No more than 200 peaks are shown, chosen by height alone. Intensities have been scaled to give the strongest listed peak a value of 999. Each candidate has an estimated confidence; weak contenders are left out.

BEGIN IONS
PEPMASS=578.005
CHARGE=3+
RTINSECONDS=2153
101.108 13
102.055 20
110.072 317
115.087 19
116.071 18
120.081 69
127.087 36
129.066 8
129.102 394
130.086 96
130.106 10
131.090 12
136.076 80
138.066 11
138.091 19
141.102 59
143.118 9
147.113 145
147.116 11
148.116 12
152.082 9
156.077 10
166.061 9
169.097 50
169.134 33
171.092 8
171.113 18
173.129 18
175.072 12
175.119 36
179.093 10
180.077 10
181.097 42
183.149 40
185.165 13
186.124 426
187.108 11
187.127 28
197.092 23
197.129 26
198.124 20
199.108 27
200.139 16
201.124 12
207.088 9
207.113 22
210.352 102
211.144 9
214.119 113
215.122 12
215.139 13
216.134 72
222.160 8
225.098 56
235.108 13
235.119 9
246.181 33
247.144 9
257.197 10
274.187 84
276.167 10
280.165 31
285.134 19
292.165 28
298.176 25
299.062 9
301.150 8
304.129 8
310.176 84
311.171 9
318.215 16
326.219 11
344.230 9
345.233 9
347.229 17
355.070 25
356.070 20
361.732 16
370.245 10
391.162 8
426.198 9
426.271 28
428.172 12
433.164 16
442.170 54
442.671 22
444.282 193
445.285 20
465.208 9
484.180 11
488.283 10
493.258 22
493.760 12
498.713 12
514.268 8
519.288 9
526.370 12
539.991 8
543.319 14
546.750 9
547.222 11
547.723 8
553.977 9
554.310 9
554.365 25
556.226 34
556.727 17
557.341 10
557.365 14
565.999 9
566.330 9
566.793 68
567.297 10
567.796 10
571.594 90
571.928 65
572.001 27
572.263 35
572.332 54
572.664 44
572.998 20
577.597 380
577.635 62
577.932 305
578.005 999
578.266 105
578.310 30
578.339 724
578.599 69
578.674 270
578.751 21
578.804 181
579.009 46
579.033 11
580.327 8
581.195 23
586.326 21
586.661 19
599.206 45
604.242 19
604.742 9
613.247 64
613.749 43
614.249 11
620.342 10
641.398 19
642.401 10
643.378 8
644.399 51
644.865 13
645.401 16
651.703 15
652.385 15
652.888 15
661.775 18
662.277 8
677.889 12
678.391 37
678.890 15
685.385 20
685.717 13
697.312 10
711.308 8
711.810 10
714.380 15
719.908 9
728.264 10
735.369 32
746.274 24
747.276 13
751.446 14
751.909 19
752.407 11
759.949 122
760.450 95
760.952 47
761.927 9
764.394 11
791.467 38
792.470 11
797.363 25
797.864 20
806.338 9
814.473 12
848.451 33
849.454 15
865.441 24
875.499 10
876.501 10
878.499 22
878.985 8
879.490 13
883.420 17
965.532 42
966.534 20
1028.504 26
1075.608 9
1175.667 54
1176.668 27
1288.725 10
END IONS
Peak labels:
| m/z | ion |
|---|---|
| 147.113 | y_1 |
| 246.181 | y_2 |
| 347.229 | y_3 |
| 444.282 | y_4 |
| 557.365 | y_5 |
| 644.399 | y_6 |
| 791.467 | y_7 |
| 878.499 | y_8 |
| 965.532 | y_9 |
| 1175.667 | y_11 |
| 652.385 | y_12++ |
| 759.949 | y_14++ |
| 539.991 | y_15+++ |
| 214.119 | b_2 |
| 301.150 | b_3 |
| 557.341 | b_5 |
| 1288.725 | b_12 |
| 644.865 | b_12++ |
| 129.102 | y_1-H2O |
| 130.086 | y_1-NH3 |
| 426.271 | y_4-H2O |
| 643.378 | y_12-H2O++ |
| 197.092 | b_2-NH3 |
| 186.124 | a_2 |
| 572.001 | prec-H2O+++ |
| 572.332 | prec-NH3+++ |
| 578.005 | prec+++ |
| 280.165 | internal PIS-H2O |
| 298.176 | internal PIS |
| 326.219 | internal SKK-H2O |
| 344.230 | internal SKK |
| 101.108 | immonium K |
| 120.081 | immonium F |
| 130.106 | y_1-H2O isotope |
| 131.090 | y_1-NH3 isotope |
| 148.116 | y_1 isotope |
| 187.127 | a_2 isotope |
| 215.122 | b_2 isotope |
| 445.285 | y_4 isotope |
| 572.664 | prec-NH3+++ isotope |
| 572.998 | prec-NH3+++ 2nd isotope |
| 578.339 | prec+++ isotope |
| 578.674 | prec+++ 2nd isotope |
| 579.009 | prec+++ 3rd isotope |
| 645.401 | y_6 isotope |
| 652.888 | y_12++ isotope |
| 760.450 | y_14++ isotope |
| 760.952 | y_14++ 2nd isotope |
| 792.470 | y_7 isotope |
| 966.534 | y_9 isotope |
| 1176.668 | y_11 isotope |
Proposed peptide: NVSKKPISSFSIPTVK (99%)
Monoisotopic mass: 1730.9931 Da
Bond coverage: 14 of 15
Source protein: Uncharacterized protein YxkC (yxkC, P94356)
Position in protein: 94-109
Organism: Bacillus subtilis
Neutral mass: 1730.993 Da

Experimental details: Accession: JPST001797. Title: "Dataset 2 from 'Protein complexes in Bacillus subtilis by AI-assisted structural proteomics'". The sample originates from Bacillus subtilis subsp. subtilis str. 168. Sample conditions: strain: 168; material: cell debris (insoluble fraction); treatment: in-cell crosslinking with DSSO; fraction: SCX 14. The enzyme used for digestion was trypsin. Acquisition was done on Q Exactive HF.